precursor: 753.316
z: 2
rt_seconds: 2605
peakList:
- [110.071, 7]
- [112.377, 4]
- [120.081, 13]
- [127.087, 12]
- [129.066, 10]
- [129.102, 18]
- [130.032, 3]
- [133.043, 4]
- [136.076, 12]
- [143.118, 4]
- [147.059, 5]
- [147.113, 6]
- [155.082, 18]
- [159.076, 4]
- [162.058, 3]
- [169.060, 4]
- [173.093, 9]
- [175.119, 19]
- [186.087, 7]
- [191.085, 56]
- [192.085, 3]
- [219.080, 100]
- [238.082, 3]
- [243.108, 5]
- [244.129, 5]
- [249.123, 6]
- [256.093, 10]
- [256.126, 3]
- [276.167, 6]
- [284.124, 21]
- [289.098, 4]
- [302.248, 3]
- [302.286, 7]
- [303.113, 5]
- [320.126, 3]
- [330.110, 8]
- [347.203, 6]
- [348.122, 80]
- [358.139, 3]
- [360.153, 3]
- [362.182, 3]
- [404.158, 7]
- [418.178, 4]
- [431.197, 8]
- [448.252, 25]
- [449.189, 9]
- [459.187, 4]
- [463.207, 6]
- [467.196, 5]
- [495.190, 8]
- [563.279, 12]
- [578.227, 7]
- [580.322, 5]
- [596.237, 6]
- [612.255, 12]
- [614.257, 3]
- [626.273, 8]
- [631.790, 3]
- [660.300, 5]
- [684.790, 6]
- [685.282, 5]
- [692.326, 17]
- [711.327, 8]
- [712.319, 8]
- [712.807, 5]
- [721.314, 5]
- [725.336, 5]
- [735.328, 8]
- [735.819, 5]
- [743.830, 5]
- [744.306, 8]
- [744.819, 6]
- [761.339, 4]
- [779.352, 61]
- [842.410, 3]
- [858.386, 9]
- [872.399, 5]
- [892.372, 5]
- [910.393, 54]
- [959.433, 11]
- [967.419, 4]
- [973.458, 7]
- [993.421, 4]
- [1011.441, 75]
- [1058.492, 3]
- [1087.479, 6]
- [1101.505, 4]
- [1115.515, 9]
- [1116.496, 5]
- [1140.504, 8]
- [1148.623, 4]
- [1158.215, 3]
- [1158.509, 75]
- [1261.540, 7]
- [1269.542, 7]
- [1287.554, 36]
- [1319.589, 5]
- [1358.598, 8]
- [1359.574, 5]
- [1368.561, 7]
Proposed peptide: M(ox)AEFTMSEDTATR (0.99)
Explained intensity: 66%; Bond coverage: 12 of 12; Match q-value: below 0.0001; Source protein: transketolase (Esi_0002_0327, D7FQF5); Location: 258-270
Fragment annotation: {"imm. F": 120.081, "b2-CH4SO": 155.082, "internal TA": 173.093, "y1": 175.119, "a2": 191.085, "b2": 219.080, "internal FT": 249.123, "y2": 276.167, "b3-CH4SO": 284.124, "a3": 320.126, "b3-H2O": 330.110, "y3": 347.203, "b3": 348.122, "y4": 448.252, "a4": 467.196, "b4": 495.190, "y5": 563.279, "b5-H2O": 578.227, "b5": 596.237, "y6": 692.326, "precursor-CH4SO^2": 721.314, "precursor-H2O^2": 744.306, "y7-H2O": 761.339, "y7": 779.352, "y8": 910.393, "y9-H2O": 993.421, "y9": 1011.441, "y10-H2O": 1140.504, "y10": 1158.509, "y11-H2O": 1269.542, "y11": 1287.554, "y12": 1358.598}

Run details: Sample from Ectocarpus siliculosus. The sample: strain: Ec32; material: histones from isolated nuclei; extract: acid-extracted histones, SDS-PAGE gel band, protease digest. Protease used: trypsin. Spectra were acquired by HCD fragmentation; the instrument was Q Exactive HF-X.